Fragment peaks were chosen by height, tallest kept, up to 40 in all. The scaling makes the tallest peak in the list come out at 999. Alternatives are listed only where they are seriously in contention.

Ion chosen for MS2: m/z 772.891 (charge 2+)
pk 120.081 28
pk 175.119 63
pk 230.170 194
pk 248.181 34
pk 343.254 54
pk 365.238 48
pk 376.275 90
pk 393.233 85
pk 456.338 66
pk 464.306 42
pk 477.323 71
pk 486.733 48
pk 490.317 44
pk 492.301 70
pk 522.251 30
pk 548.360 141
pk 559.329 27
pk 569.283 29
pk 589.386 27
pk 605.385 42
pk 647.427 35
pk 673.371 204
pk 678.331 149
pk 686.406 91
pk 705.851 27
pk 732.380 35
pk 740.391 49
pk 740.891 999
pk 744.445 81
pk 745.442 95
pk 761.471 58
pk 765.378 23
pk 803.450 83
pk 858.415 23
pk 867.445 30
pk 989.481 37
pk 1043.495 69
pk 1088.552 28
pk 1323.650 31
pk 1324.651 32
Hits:
1. (+229.16)-YVLM(+15.99)DQFNNR - 0.99
Modifications: a TMT 6/10/11-plex tag on the N-terminus and oxidation on M4
Molecular formula: C65[13C]4H106N17[15N]O20S
Share of listed intensity explained: 56%
Cleavages seen: 5 of 9
Assigned peaks: imm(F) 120.081 | y1 175.119 | intact tag 230.170 | a1 365.238 | b1 393.233 | a2 464.306 | b2 492.301 | b3 605.385 | y5 678.331 | p-CH4SO++ 740.891 | b5-CH4SO 803.450 | b5 867.445 | y8-CH4SO 989.481 | y9-CH4SO 1088.552
Likely also present: (+229.16)-STGPGGGDGGALGADGVNVATK(+229.16) [z=3] - y1 376.275 | y2 477.323 | y3 548.360 | y4 647.427 | y5 761.471 | b8 858.415 | b11 1043.495

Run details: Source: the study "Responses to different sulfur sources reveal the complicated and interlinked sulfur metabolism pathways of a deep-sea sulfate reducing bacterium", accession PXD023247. The sample originates from Oceanidesulfovibrio marinus. The peptides come from proteins digested with trypsin. The spectra come from Q Exactive Plus, and fragmentation was by HCD.